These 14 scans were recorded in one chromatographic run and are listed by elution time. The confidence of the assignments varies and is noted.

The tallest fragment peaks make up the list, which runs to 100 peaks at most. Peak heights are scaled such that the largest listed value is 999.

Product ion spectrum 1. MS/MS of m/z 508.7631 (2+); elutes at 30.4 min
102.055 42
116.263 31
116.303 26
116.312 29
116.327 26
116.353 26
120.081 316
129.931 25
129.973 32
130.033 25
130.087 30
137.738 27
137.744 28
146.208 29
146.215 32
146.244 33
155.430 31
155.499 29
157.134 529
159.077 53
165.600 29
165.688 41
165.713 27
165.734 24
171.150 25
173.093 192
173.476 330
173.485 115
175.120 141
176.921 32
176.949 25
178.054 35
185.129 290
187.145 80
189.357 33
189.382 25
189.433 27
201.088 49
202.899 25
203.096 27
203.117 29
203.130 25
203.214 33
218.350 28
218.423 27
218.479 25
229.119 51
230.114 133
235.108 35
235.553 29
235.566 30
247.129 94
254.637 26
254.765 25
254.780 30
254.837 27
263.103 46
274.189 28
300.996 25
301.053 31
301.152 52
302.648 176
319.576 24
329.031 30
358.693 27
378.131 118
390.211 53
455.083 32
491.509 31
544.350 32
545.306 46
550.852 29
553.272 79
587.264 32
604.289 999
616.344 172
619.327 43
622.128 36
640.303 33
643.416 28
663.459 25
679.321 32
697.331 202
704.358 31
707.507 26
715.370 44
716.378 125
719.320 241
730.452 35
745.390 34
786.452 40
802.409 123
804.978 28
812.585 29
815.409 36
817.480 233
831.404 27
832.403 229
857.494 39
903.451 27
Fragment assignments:
157.134	a2
175.120	y1
185.129	b2
302.648	y5^2
587.264	y5-NH3
604.289	y5
719.320	y6
832.403	y7
Best hit: AIIDPTAC[+57.0215]R
Conf.: uncertain, 50%
Not ruled out: none in contention
Probably co-isolated: AESSVNALVK, 2+, precursor 509.28. Ions: b2 201.088, y5 544.350, y6 643.416, y7 730.452, y8 817.480

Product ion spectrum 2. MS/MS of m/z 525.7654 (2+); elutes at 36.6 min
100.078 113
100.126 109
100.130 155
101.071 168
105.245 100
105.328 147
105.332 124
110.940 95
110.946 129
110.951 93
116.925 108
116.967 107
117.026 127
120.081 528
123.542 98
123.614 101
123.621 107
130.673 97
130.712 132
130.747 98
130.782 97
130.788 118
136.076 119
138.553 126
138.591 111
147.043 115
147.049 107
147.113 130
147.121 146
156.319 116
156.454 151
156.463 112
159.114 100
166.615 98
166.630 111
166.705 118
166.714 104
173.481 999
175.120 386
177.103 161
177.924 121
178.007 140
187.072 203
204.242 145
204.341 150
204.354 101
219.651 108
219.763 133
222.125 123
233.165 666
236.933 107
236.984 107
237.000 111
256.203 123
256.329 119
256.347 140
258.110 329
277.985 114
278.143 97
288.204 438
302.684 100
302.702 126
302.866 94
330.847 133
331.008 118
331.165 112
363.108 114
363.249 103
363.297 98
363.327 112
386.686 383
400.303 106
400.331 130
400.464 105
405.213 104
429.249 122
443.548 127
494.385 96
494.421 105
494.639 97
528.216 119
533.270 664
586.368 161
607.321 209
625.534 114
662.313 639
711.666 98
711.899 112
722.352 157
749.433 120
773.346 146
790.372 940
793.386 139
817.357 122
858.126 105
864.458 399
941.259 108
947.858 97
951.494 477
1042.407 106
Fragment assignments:
101.071	Q immonium
120.081	F immonium
175.120	y1
233.165	a2
258.110	internal EGA
386.686	y7-H2O^2
405.213	y3
533.270	y5
662.313	y6
773.346	y7-NH3
790.372	y7
Best hit: FLQEGATER
Conf.: probable, 85%
Not ruled out: none in contention
Chemical formula: C45H71N13O16 | Calculated mass: 1049.5142 Da | Cleavages seen: 5 of 8 | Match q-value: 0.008 | From protein: DNA-directed RNA polymerase subunit beta (rpoB, Q727C7) | Location: 31-39
Probably co-isolated: VSDYAVQLR, 2+, precursor 525.78. Ions: y2 288.204, y5 586.368, y6 749.433, y7 864.458, y8 951.494

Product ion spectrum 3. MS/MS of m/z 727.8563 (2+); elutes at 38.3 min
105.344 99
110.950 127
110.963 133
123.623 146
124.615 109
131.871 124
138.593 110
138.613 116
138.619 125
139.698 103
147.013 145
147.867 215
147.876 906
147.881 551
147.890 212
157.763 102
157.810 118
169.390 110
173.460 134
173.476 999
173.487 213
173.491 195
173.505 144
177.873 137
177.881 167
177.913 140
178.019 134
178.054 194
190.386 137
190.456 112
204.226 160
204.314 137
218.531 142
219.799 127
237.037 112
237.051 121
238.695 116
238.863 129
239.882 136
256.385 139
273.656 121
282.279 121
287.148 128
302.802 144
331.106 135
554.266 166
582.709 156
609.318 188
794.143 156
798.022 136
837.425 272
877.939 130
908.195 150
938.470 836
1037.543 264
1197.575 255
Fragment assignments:
837.425	y9
938.470	y10
1037.543	y11
1197.575	y12
Best hit: GTVC[+57.0215]VTGATGYVGGR
Conf.: probable, 85%
Not ruled out: none in contention
Chemical formula: C60H99N19O21S | Calculated mass: 1453.6984 Da | Cleavages seen: 4 of 14 | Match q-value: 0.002 | From protein: NAD(P)-binding domain-containing protein (DVU_0082, Q72FY1) | Location: 9-23

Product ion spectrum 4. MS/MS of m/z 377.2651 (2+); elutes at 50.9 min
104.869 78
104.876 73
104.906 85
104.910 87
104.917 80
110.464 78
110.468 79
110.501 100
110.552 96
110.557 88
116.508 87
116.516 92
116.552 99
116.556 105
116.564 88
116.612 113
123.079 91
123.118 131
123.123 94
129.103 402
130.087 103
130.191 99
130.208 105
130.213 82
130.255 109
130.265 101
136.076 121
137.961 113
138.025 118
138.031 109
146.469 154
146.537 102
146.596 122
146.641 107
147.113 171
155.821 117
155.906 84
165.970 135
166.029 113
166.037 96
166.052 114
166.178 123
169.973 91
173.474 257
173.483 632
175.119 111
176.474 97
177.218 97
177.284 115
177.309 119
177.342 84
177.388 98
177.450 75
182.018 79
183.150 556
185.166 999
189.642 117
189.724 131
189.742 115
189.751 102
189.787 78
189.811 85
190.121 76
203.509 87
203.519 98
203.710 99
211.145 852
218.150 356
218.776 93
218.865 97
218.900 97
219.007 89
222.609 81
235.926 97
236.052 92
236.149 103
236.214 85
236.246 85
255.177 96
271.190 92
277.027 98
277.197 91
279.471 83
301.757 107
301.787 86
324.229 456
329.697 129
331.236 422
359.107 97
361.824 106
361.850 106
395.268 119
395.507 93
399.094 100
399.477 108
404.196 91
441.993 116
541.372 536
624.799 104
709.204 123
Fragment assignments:
129.103	y1-H2O
130.087	y1-NH3
147.113	y1
185.166	a2
218.150	y2
271.190	y5^2
331.236	y3
541.372	y5
Best hit: LVPLLAK
Conf.: uncertain, 50%
Not ruled out: none in contention

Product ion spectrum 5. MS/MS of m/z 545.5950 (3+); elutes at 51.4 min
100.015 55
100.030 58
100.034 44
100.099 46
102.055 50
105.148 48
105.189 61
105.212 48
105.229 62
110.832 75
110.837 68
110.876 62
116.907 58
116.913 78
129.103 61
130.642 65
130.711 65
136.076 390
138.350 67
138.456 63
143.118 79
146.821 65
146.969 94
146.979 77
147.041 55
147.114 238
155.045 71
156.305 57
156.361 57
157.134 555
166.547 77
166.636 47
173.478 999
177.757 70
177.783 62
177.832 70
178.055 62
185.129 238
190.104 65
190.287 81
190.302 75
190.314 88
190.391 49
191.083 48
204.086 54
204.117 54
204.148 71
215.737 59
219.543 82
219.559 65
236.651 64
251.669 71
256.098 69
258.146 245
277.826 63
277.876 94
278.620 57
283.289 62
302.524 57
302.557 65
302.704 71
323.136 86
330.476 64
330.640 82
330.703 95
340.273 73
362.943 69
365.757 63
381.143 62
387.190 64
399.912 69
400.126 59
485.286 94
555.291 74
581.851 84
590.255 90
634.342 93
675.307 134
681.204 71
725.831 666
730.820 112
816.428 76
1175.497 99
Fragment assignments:
102.055	E immonium
129.103	y1-H2O
147.114	y1
157.134	a2
185.129	b2
258.146	y2-H2O
387.190	y3-H2O
590.255	y9^2
675.307	y11^2
725.831	y12^2
Best hit: ALTGIDC[+57.0215]DRLDEEK
Conf.: probable, 90%
Not ruled out: none in contention
Chemical formula: C66H111N19O27S | Calculated mass: 1633.7618 Da | Cleavages seen: 4 of 13 | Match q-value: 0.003 | From protein: Selenocysteine-specific elongation factor (selB, Q72ER9) | Location: 21-34

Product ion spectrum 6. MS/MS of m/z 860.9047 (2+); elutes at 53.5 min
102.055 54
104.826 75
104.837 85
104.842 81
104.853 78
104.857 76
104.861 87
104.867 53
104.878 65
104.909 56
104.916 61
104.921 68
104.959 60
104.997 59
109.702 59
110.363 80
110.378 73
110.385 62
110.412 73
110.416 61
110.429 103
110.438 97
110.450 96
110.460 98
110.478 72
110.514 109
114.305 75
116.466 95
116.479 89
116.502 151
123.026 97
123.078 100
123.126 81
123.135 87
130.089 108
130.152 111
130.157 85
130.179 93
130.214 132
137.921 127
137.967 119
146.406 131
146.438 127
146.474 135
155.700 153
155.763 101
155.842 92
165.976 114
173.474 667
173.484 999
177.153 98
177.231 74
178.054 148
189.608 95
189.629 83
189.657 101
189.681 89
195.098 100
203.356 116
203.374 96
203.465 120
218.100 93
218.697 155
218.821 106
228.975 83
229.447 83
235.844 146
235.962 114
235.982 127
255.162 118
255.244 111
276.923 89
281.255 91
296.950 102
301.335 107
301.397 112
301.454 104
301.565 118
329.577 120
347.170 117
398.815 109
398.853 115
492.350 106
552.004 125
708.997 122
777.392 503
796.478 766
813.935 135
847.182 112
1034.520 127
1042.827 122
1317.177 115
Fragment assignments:
102.055	a1
347.170	y3
777.392	y7
1034.520	y10
Best hit: ELEEADGSLPYAVGDR
Conf.: uncertain, 40%
Not ruled out: none in contention

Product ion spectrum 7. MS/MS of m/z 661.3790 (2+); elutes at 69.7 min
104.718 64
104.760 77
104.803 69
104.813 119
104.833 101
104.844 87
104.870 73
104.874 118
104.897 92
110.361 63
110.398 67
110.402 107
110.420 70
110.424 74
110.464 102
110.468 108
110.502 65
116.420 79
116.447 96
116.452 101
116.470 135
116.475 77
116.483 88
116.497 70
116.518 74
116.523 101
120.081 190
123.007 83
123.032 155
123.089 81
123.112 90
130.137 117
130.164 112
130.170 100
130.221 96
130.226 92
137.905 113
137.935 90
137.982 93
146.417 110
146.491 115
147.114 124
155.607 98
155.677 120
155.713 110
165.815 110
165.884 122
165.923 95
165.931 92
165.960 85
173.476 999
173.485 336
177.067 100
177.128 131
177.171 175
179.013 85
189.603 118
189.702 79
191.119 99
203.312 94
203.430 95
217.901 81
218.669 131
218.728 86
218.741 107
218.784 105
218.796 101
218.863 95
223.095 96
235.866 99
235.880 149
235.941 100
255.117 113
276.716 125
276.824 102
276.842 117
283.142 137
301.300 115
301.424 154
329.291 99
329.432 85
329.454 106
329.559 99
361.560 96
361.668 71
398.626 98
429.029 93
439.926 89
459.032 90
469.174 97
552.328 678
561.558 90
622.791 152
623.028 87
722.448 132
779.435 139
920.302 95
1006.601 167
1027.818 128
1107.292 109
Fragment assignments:
120.081	F immonium
147.114	y1
191.119	a2
552.328	y10^2
722.448	y6
1006.601	y9
Best hit: FAPGQVTYVLVK
Conf.: favoured, 70%
Not ruled out: none in contention

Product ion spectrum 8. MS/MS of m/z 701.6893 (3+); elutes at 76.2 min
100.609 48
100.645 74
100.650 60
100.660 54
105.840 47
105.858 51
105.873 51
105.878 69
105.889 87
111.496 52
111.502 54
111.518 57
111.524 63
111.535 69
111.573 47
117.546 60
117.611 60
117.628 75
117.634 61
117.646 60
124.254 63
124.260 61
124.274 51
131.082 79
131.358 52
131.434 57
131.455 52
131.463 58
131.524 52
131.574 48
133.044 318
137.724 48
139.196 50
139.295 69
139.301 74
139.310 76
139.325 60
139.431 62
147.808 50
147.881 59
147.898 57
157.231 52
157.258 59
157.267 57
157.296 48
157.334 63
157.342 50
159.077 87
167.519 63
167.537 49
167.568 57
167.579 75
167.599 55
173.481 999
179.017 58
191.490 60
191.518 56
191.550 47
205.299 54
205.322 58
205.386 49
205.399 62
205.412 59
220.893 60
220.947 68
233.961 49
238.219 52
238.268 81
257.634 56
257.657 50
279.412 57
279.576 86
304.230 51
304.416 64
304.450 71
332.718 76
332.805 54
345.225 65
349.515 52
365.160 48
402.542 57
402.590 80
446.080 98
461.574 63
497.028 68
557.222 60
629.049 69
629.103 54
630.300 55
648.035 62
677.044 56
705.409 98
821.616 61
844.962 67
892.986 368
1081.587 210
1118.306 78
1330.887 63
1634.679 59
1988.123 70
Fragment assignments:
131.082	a2
133.044	C(cam) immonium
159.077	b2
705.409	y13^2
892.986	y16^2
Best hit: SAC[+57.0215]PYDIPRQDPATGLLTK
Conf.: uncertain, 45%
Not ruled out: none in contention

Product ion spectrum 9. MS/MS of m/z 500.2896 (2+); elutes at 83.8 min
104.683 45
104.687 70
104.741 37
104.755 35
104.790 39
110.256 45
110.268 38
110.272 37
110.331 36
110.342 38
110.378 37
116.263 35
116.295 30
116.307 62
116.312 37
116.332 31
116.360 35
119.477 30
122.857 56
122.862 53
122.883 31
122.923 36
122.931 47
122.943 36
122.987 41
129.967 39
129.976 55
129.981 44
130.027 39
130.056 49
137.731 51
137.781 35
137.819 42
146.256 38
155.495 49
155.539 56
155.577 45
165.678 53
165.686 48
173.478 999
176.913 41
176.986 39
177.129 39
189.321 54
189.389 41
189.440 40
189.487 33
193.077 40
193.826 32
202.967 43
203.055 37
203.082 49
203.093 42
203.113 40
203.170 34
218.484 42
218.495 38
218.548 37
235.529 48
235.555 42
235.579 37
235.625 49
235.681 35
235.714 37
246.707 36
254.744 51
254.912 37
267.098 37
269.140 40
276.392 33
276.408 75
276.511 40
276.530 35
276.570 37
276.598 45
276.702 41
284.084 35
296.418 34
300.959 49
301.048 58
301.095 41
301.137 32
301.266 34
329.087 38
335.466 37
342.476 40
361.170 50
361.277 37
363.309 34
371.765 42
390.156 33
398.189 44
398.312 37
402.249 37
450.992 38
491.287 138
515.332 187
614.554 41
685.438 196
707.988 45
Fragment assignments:
402.249	y4
491.287	precursor-H2O^2
515.332	y5
685.438	y7
Best hit: QWAVLLGGR
Conf.: outside chance, 25%
Not ruled out: none in contention

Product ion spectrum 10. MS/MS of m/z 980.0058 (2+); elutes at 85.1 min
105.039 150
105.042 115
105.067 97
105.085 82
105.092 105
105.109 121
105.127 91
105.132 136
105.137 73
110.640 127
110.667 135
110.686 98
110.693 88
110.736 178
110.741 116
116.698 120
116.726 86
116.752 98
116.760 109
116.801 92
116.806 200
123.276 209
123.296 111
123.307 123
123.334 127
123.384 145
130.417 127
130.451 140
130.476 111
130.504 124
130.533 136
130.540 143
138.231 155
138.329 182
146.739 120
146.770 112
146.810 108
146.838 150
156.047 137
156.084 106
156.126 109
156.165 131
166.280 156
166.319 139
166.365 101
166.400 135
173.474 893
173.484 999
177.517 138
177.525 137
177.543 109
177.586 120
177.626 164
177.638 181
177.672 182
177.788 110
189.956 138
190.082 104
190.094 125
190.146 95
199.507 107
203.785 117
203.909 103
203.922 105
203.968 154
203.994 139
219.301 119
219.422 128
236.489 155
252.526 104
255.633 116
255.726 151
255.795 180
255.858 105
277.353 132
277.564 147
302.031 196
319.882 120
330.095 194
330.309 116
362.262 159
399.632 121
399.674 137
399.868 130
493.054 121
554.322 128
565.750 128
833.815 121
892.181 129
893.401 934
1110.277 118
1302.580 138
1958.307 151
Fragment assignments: no ion series assigned
Best hit: unassigned

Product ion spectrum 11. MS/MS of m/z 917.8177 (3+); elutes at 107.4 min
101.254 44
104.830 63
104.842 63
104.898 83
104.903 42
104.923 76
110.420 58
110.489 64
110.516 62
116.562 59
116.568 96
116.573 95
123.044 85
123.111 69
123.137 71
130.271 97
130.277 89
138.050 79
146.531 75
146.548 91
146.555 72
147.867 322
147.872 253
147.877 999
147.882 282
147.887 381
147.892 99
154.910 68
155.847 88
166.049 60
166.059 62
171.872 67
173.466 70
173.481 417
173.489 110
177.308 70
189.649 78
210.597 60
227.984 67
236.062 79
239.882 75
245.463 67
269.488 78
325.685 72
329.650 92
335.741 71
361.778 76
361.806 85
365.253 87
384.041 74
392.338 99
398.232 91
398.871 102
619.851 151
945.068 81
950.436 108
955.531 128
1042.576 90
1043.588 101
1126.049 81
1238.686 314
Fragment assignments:
619.851	y13^2
955.531	y10
1042.576	y11
1043.588	y11+i
1238.686	y13
Best hit: AAADILAGTC[+57.0215]DDLLLPVSGQGGTALPVR
Conf.: uncertain, 60%
Not ruled out: none in contention

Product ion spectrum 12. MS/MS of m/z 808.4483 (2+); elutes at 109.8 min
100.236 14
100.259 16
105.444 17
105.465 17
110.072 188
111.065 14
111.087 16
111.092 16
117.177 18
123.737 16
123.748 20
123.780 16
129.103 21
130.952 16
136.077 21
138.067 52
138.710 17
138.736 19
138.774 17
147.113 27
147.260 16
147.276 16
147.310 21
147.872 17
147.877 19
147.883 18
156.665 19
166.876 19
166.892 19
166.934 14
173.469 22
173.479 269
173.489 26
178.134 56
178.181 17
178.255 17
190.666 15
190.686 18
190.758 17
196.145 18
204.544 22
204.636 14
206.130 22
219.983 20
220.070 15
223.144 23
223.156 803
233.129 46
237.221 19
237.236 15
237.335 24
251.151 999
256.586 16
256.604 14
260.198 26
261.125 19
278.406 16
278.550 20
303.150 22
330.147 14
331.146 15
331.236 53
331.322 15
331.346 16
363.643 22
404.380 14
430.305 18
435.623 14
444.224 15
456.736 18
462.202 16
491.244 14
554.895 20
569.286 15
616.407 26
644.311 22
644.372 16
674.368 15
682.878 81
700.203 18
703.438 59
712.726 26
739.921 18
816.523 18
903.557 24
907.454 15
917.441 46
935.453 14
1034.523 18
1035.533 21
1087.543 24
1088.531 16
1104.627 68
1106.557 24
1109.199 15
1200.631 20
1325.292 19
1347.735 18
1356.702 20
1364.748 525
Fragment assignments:
110.072	H immonium
129.103	y1-H2O
136.077	Y immonium
147.113	y1
223.156	a2
233.129	internal PY-CO
251.151	b2
260.198	y2
261.125	internal PY
331.236	y3
430.305	y4
456.736	b8^2
462.202	internal PYSN
491.244	b9-H2O^2
616.407	y6
674.368	y13-NH3^2
682.878	y13^2
703.438	y7
816.523	y8
903.557	y9
1104.627	y11
1364.748	y13
Best hit: HLPYSNSISSVVALK picked at isotope +1
Conf.: probable, 90%
Not ruled out: none in contention
Chemical formula: C73H119N19O22 | Calculated mass: 1613.8777 Da | Cleavages seen: 10 of 14

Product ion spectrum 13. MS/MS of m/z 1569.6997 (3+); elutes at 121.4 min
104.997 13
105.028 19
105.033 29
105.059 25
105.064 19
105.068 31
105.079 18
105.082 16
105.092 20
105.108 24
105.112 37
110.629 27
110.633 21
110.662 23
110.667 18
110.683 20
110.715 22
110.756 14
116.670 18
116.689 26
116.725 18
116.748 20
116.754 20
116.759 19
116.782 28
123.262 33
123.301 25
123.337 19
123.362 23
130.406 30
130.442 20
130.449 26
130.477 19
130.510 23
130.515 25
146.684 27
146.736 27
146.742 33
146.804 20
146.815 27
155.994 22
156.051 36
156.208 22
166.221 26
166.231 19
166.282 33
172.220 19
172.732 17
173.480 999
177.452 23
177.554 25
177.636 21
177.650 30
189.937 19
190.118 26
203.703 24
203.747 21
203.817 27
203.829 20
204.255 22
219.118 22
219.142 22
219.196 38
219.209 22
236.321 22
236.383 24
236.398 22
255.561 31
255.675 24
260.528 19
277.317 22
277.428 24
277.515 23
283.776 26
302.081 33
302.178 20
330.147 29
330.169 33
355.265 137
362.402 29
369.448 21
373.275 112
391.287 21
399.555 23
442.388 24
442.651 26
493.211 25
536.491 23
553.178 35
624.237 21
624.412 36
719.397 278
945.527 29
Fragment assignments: no ion series assigned
Best hit: unidentified

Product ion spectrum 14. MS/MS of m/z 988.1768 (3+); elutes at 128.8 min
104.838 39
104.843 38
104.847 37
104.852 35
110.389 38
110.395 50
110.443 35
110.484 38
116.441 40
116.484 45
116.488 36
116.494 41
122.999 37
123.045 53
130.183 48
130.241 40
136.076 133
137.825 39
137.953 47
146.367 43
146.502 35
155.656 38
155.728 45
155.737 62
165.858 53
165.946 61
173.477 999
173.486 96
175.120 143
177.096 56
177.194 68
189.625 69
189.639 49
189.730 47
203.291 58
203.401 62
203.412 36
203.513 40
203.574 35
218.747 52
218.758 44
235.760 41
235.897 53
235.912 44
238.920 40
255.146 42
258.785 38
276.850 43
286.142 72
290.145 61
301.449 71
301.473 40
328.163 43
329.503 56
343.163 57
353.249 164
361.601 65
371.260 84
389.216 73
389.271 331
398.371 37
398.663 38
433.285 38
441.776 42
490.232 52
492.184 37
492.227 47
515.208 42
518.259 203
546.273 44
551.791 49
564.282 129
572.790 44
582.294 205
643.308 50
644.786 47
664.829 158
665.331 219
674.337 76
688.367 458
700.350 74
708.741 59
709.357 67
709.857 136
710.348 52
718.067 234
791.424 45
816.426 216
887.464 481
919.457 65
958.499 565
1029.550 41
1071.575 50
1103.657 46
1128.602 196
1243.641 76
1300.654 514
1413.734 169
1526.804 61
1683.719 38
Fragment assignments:
136.076	Y immonium
175.120	y1
286.142	b3
290.145	y2
328.163	internal AAQG
343.163	internal IGDG
389.216	y3
515.208	b5
518.259	y4
572.790	b11-H2O^2
643.308	b6
674.337	b13-NH3^2
688.367	y6
709.357	b14-H2O^2
709.857	b14-NH3^2
816.426	y7
887.464	y8
919.457	b8
958.499	y9
1071.575	y10
1128.602	y11
1243.641	y12
1300.654	y13
1413.734	y14
1526.804	y15
Best hit: VGENDKLYGSVTTAIIGDGLAAQGIEVDR picked at isotope +1
Conf.: probable, 90%
Not ruled out: none in contention
Chemical formula: C127H209N35O46 | Calculated mass: 2960.5091 Da | Cleavages seen: 18 of 28

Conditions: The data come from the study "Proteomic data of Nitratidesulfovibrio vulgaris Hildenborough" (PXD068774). This sample is of Nitratidesulfovibrio vulgaris str. Hildenborough origin. The study examines how the sulfonamide antibiotic sulfamethoxazole (SMX) affects the physiology and proteome of the sulfate-reducing bacterium Nitratidesulfovibrio vulgaris Hildenborough, which transforms SMX anaerobically. Triplicate cultures grown on hydrogen plus acetate with sulfate, with or without 100 µM SMX, and SMX cultures grown with lactate and sulfate were harvested in stationary phase for label-free shotgun proteomics. The protein sample was treated with trypsin for digestion. Fragmentation: HCD; instrument: Orbitrap Fusion.